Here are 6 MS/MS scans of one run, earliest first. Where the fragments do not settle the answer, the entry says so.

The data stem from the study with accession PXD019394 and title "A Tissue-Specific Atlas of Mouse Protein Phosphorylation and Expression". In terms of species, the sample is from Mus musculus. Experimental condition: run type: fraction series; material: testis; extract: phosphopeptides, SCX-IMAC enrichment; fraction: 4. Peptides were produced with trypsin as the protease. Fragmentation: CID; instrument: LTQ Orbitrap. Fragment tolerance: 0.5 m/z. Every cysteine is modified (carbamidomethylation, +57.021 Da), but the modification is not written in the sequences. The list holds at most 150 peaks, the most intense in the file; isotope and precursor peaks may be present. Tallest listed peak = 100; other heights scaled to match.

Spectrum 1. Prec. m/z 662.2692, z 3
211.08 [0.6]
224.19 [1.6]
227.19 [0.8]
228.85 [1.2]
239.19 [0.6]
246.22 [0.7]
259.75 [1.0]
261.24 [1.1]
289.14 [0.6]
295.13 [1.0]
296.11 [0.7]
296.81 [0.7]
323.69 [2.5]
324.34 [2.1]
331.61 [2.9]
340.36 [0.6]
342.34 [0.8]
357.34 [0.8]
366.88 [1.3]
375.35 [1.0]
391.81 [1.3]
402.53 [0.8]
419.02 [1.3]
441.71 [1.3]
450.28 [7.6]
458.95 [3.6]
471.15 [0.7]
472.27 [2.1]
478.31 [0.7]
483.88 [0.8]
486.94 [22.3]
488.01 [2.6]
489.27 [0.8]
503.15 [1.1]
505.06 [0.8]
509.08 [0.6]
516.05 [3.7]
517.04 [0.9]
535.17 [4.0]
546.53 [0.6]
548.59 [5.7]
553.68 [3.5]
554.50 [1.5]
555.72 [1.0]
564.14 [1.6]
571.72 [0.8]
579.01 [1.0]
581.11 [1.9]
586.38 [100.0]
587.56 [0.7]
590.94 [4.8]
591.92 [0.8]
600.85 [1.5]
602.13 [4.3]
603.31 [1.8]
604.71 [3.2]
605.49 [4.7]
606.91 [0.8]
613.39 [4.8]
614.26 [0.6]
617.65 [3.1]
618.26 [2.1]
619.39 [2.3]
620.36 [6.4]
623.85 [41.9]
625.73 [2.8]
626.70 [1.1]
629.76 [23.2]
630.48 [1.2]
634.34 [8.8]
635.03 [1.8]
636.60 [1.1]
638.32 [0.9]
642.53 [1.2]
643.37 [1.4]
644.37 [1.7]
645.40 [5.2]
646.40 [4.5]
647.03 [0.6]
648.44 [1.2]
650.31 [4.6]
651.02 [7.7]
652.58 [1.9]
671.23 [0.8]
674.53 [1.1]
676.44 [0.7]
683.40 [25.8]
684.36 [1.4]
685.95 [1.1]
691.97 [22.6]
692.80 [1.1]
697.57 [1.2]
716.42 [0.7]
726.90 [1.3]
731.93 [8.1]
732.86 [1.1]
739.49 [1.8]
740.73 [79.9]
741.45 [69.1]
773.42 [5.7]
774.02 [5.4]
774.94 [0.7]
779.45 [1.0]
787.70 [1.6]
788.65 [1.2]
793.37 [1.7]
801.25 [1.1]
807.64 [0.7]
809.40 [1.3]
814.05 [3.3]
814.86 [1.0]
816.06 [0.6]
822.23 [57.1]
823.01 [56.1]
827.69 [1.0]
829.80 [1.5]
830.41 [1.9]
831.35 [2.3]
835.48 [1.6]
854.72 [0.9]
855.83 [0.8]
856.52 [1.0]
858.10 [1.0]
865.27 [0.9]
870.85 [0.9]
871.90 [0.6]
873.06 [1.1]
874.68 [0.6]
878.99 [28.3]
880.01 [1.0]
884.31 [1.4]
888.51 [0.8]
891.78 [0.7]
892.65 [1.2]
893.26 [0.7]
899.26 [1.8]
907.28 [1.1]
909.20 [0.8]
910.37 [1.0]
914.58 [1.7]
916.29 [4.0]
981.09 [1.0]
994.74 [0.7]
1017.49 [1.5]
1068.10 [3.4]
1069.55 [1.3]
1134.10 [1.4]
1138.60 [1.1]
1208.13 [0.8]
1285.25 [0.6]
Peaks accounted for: 683.40 is y12²⁺; 740.73 is y13²⁺ +D; 822.23 is y14²⁺ +Y; 878.99 is y15²⁺ +L; 586.38 is y15³⁺; 620.36 is b5; 916.29 is b7 +S[Phospho]E; 590.94 is y11-H2O²⁺; 634.34 is y12-H3PO4²⁺; 691.97 is y13-H3PO4²⁺; 731.93 is y13-H2O²⁺; 773.42 is y14-H3PO4²⁺; 618.26 is b10-H2O²⁺; 814.05 is b14-H3PO4²⁺; 629.76 is p-H3PO4³⁺
Top hit: EVLYDS[Phospho]EGLS[Phospho]ADERGGK, probability 99%
Modifications: phosphorylation on S6 and phosphorylation on S10
Elemental formula: C76H123N21O37P2
Calculated mass: 1983.7864 Da
Mass error: -0.3 ppm

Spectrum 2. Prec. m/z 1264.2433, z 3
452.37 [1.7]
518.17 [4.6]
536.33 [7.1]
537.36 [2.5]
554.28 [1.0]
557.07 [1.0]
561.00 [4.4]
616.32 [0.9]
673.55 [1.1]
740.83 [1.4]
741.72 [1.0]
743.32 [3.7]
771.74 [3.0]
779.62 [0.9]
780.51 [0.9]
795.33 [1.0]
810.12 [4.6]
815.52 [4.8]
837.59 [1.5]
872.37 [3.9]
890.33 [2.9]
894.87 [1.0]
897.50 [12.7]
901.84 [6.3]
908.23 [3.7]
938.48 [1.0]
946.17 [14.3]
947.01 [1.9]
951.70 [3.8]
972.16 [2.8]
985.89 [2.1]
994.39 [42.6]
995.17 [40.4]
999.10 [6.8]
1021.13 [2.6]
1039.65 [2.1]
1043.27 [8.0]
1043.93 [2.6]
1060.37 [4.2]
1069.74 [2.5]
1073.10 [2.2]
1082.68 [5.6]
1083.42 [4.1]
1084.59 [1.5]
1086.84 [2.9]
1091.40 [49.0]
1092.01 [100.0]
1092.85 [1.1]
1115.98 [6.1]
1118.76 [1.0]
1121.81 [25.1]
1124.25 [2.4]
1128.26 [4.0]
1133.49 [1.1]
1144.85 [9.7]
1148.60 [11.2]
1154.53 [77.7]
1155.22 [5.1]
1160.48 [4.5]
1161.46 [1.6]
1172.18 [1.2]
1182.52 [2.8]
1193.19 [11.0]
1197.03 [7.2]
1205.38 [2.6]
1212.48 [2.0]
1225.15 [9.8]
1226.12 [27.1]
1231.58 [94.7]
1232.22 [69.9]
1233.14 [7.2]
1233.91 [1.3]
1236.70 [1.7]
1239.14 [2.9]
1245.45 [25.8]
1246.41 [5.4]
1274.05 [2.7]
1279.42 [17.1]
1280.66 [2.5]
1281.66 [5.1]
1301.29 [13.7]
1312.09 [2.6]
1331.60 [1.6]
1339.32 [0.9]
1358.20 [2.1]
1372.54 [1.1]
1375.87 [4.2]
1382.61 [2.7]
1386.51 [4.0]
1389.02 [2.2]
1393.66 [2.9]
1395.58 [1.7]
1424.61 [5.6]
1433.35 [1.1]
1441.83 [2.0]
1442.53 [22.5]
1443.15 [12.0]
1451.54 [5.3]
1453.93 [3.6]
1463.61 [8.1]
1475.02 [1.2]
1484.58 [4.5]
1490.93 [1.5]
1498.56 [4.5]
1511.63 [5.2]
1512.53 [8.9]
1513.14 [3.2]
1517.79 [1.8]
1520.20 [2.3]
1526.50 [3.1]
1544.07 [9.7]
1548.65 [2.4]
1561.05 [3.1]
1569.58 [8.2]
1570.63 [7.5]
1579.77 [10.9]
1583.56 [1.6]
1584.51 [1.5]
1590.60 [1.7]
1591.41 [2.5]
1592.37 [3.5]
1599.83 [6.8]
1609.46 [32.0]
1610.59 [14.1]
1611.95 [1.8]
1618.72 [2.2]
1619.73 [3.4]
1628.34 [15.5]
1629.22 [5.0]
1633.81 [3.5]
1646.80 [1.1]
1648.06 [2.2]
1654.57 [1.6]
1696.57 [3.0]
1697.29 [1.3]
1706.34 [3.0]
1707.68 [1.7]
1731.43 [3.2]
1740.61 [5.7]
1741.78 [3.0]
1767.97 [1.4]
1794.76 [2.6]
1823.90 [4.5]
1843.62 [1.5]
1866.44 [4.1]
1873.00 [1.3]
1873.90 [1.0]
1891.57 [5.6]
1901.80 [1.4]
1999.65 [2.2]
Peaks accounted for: 536.33 is y4; 1245.45 is y13; 1696.57 is y18; 897.50 is y19²⁺ +P; 946.17 is y20²⁺ +P; 994.39 is y21²⁺ +P; 1092.01 is y23²⁺ +PP; 1442.53 is y29²⁺; 1561.05 is y31²⁺ +AS[Phospho]; 1154.53 is y36³⁺; 908.23 is b11; 1609.46 is b17; 1144.85 is b24²⁺; 1463.61 is b32²⁺; 1628.34 is b36²⁺; 518.17 is y4-H2O; 1484.58 is y16-H2O; 1512.53 is y31-H3PO4²⁺; 1569.58 is y33-H3PO4²⁺; 810.12 is b11-H3PO4; 1301.29 is b15-H3PO4; 1511.63 is b17-H3PO4; 901.84 is b20-H3PO4²⁺; 1544.07 is b35-H3PO4²⁺; 1121.81 is y35³⁺ or y36-H3PO4³⁺; 1231.58 is p-H3PO4³⁺; 537.36 is y4 iso1; 1246.41 is y13 iso1; 1610.59 is b17 iso1
Top hit: ASGDPGAGGAS[Phospho]PRAS[Phospho]PLPPPPPPPGAEPAGPGSTAAPEYK, probability 55%; else AS[Phospho]GDPGAGGASPRAS[Phospho]PLPPPPPPPGAEPAGPGSTAAPEYK, probability 25%; else AS[Phospho]GDPGAGGAS[Phospho]PRASPLPPPPPPPGAEPAGPGSTAAPEYK, probability 20%
Too few site-determining ions to place the modification firmly.

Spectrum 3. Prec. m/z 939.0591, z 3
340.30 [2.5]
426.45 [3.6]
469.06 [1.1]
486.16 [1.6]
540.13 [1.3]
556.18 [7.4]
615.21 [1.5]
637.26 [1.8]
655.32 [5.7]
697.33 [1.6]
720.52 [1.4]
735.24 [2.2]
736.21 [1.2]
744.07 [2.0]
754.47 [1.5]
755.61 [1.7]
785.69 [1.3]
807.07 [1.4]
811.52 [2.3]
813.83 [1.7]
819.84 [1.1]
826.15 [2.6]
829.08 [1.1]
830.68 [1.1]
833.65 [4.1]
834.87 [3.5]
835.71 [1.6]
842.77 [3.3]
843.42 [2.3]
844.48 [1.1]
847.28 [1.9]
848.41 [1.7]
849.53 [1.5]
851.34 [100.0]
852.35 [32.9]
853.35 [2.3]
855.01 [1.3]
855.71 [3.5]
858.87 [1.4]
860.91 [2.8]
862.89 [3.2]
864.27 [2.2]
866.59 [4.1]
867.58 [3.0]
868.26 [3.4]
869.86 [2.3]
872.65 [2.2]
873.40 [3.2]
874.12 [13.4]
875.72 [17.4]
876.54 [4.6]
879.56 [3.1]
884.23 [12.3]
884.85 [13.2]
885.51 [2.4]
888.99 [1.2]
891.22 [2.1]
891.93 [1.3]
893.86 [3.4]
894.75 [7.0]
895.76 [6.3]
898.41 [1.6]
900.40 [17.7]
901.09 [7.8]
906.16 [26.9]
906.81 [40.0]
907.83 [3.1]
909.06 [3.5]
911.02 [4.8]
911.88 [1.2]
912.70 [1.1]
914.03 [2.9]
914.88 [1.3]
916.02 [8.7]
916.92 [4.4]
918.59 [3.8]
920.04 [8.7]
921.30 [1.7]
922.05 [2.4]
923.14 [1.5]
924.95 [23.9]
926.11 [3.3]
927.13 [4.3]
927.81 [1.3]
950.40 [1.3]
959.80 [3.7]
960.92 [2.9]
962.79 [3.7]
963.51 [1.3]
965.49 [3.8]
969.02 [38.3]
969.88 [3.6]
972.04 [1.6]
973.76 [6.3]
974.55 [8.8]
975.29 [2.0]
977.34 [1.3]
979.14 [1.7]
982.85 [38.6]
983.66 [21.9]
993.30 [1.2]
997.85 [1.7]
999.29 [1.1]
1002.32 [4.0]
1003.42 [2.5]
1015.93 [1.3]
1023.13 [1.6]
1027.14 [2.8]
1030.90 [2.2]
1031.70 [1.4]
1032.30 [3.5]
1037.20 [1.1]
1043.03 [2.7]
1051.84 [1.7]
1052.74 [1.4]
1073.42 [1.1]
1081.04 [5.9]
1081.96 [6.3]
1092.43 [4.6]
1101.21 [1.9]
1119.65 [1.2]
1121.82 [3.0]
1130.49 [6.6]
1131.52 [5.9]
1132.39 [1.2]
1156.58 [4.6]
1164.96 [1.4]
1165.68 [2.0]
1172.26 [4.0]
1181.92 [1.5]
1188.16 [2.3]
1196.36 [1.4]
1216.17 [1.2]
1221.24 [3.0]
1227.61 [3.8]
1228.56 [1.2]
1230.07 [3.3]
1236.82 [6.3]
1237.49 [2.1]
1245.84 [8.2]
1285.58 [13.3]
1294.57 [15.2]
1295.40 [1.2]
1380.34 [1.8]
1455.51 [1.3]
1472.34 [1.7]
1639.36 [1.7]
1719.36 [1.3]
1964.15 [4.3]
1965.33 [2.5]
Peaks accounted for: 556.18 is y5; 655.32 is y6 +V; 851.34 is y8 +PV; 842.77 is y15²⁺; 1294.57 is y22²⁺; 906.16 is y23³⁺ +Q; 1002.32 is b8; 735.24 is b12²⁺; 982.85 is b16²⁺; 1081.04 is b18²⁺ +PV; 1130.49 is b19²⁺ +V; 1227.61 is y11-H2O; 1285.58 is y22-H2O²⁺; 884.23 is b15-H3PO4²⁺; 900.40 is y23-H2O³⁺ or y23-NH3³⁺; 1245.84 is y22-H3PO4²⁺ or y11; 906.81 is p-H3PO4³⁺; 852.35 is y8 iso1; 1003.42 is b8 iso1; 1228.56 is y11-H2O iso1
Top hit: VQEEEEEEEGS[Phospho]NTS[Phospho]KVPVVSEAHL, probability 45%; else VQEEEEEEEGS[Phospho]NT[Phospho]SKVPVVSEAHL, probability 45%; else VQEEEEEEEGSNT[Phospho]S[Phospho]KVPVVSEAHL, probability 5%
Too few site-determining ions to place the modification firmly.

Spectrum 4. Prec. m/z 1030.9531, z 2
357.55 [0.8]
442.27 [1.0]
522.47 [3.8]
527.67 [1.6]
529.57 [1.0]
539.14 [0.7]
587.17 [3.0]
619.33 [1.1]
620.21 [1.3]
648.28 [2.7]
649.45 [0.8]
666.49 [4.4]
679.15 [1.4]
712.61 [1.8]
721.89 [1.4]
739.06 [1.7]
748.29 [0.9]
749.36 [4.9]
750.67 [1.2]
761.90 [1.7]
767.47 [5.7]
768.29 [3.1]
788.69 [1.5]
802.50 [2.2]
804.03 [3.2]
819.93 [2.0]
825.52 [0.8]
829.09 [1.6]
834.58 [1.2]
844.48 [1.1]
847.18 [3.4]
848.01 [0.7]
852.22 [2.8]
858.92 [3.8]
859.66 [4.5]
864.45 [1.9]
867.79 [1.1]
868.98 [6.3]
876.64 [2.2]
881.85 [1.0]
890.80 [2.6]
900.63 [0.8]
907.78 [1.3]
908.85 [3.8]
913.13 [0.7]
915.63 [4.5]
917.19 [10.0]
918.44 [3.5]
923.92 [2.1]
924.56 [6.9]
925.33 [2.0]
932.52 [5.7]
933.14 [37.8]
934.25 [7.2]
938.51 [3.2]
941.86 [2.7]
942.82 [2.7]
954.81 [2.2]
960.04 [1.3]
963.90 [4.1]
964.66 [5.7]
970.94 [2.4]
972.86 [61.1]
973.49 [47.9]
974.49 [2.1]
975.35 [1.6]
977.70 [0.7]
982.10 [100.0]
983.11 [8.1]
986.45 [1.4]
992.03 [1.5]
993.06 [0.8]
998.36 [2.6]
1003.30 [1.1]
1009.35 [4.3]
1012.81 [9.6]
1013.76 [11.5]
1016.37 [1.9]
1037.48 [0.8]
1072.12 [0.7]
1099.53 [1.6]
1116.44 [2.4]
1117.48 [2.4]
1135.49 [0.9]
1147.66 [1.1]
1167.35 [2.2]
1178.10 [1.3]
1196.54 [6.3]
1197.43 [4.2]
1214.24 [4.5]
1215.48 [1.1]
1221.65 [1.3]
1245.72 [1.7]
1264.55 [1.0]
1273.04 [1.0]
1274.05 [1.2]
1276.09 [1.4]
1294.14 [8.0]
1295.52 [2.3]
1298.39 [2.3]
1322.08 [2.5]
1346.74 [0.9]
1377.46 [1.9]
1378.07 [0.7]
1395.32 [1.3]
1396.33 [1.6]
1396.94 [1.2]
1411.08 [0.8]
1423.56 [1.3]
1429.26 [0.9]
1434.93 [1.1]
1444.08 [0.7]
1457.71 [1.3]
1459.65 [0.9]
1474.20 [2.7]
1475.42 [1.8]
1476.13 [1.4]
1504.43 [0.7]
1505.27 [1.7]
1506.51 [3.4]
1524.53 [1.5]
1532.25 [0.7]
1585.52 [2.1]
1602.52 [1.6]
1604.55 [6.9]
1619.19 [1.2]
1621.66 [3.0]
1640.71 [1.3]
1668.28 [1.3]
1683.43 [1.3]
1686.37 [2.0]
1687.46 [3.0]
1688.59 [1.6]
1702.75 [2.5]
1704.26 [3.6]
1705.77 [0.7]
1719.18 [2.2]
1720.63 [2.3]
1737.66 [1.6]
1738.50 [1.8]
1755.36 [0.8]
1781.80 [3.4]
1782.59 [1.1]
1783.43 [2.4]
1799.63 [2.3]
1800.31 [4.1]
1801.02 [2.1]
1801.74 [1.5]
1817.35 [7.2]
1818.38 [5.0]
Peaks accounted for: 587.17 is y5; 1214.24 is y10; 859.66 is y14²⁺; 917.19 is y15²⁺ +N; 847.18 is b7; 1474.20 is b12; 1704.26 is b14 +ET; 1817.35 is b15 +L; 1116.44 is y10-H3PO4; 933.14 is b9-H3PO4; 1686.37 is b14-H2O; 1687.46 is b14-NH3; 1799.63 is b15-H2O; 982.10 is p-H3PO4²⁺; 848.01 is b7 iso1; 934.25 is b9-H3PO4 iso1; 1688.59 is b14-NH3 iso1; 1818.38 is b15 iso1
Top hit: LDNVSHT[Phospho]PSS[Phospho]YIETLPK, probability 35%; else LDNVSHTPS[Phospho]S[Phospho]YIETLPK, probability 35%; else LDNVSHT[Phospho]PS[Phospho]SYIETLPK, probability 15%
Too few site-determining ions to place the modification firmly.

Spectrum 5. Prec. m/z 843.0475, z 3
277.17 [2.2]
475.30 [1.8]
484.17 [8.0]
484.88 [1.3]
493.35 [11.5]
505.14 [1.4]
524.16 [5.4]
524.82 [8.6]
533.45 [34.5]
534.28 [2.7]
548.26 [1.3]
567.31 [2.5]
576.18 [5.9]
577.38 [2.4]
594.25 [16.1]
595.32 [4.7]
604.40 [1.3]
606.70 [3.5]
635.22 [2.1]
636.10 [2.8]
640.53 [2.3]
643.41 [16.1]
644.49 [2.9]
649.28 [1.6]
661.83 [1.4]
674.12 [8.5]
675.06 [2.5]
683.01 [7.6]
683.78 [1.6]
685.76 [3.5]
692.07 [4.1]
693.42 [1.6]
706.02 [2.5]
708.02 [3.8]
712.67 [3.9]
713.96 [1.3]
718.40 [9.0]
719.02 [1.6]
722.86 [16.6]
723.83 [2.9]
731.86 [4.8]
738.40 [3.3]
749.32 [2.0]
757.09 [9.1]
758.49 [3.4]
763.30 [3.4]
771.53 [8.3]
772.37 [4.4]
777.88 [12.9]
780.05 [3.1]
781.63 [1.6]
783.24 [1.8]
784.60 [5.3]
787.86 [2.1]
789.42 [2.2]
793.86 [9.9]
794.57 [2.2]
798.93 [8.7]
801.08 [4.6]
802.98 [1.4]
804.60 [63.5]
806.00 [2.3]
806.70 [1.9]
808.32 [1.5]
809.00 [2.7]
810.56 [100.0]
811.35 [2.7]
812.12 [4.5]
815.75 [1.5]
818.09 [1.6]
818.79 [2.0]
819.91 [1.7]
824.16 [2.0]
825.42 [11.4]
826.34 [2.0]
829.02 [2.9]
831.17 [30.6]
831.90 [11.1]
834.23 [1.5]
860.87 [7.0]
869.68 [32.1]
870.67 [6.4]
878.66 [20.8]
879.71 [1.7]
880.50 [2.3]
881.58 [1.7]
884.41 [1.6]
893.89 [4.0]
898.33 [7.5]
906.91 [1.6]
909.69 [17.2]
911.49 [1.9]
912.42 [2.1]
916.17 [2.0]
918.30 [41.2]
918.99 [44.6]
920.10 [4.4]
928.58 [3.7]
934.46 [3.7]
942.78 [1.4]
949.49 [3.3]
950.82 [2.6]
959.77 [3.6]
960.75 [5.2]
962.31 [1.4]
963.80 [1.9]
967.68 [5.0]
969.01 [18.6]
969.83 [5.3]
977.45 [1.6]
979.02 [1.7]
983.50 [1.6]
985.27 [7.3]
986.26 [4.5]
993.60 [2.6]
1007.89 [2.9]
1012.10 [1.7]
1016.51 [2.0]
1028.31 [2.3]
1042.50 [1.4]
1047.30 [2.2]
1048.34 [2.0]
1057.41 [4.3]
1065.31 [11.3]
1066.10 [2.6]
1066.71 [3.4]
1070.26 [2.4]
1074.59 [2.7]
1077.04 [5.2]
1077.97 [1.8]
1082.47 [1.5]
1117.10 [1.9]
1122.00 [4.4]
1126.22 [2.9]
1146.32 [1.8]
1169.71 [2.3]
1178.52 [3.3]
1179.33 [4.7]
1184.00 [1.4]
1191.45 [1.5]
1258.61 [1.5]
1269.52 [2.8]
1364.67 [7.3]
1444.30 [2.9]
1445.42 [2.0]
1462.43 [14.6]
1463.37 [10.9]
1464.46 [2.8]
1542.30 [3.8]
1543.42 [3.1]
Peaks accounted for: 643.41 is y6; 1065.31 is y10; 533.45 is y10²⁺; 1269.52 is y12 +GF; 635.22 is y12²⁺; 757.09 is y14²⁺ +KD; 869.68 is y16²⁺ +PE; 918.30 is y17²⁺ +P; 969.01 is y18²⁺ +T; 692.07 is b5; 1462.43 is b12; 1047.30 is y10-H2O; 484.17 is y10-H3PO4²⁺; 1077.04 is y20-H3PO4²⁺; 718.40 is y20-H3PO4³⁺; 594.25 is b5-H3PO4; 674.12 is b5-H2O; 722.86 is b12-H2O²⁺; 893.89 is b16-H3PO4²⁺; 909.69 is y17-H2O²⁺ or y17-NH3²⁺; 810.56 is p-H3PO4³⁺; 595.32 is b5-H3PO4 iso1; 644.49 is y6 iso1; 675.06 is b5-H2O iso1; 1463.37 is b12 iso1
Top hit: YLS[Phospho]FTPPEKDGFPSGT[Phospho]PALNTK, probability 55%; else YLS[Phospho]FTPPEKDGFPS[Phospho]GTPALNTK, probability 40%
Too few site-determining ions to place the modification firmly.

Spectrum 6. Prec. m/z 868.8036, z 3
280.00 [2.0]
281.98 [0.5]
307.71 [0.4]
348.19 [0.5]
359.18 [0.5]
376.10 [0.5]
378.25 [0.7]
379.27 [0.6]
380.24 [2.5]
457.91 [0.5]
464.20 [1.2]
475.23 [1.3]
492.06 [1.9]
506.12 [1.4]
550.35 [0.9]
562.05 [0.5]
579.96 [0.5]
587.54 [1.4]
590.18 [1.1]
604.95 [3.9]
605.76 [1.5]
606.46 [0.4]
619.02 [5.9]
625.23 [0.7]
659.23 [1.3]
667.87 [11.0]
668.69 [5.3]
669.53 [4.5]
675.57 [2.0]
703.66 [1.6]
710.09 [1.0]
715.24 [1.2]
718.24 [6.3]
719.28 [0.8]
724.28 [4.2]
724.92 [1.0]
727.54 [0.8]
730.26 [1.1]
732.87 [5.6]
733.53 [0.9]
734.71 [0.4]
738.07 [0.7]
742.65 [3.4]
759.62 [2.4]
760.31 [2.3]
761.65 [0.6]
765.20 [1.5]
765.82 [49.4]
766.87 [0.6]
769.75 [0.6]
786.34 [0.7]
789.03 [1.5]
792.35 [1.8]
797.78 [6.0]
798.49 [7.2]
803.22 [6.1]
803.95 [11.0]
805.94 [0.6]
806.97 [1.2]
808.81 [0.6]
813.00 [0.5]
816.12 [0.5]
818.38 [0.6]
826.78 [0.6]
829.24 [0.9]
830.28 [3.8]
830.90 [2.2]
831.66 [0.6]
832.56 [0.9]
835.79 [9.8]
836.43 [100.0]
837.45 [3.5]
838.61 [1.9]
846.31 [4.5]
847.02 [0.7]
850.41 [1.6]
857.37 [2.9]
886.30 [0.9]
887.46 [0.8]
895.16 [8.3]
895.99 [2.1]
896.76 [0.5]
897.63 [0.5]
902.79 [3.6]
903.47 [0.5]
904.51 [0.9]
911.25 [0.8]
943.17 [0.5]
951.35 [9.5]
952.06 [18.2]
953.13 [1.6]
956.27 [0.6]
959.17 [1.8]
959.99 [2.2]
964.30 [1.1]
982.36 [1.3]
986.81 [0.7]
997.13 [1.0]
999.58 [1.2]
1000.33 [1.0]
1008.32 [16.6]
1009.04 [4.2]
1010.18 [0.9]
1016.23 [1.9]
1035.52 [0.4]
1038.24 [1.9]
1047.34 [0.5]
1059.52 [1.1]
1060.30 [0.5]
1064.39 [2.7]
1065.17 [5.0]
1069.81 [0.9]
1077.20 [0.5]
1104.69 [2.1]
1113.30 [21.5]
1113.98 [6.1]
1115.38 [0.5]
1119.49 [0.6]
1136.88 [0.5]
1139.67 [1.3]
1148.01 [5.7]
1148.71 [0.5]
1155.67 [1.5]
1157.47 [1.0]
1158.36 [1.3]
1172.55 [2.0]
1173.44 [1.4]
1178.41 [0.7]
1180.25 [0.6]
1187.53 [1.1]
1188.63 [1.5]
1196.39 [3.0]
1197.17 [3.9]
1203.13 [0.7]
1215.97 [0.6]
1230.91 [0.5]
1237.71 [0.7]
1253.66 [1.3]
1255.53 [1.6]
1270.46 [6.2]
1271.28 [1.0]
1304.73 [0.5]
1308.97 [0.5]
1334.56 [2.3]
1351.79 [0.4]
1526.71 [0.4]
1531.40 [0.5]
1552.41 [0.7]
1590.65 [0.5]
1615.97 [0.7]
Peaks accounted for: 1334.56 is y12; 667.87 is y12²⁺; 724.28 is y13²⁺ +L; 895.16 is y16²⁺ +NNI; 951.35 is y17²⁺ +L; 1113.30 is y20²⁺ +PIL; 742.65 is y20³⁺; 380.24 is b3 +VLS[Phospho]; 619.02 is y12-H3PO4²⁺; 846.31 is y16-H3PO4²⁺; 902.79 is y17-H3PO4²⁺; 765.82 is y21-H3PO4³⁺; 835.79 is y22³⁺ or b16-H3PO4²⁺; 1008.32 is y18²⁺ or b18-H2O²⁺
Top hit: VLS[Phospho]PILLNNILPTTAKS[Phospho]PLGNIR, probability 95%
Modifications: phosphorylation on S3 and phosphorylation on S17
Elemental formula: C111H196N30O37P2
Calculated mass: 2603.3853 Da
Mass error: +1.4 ppm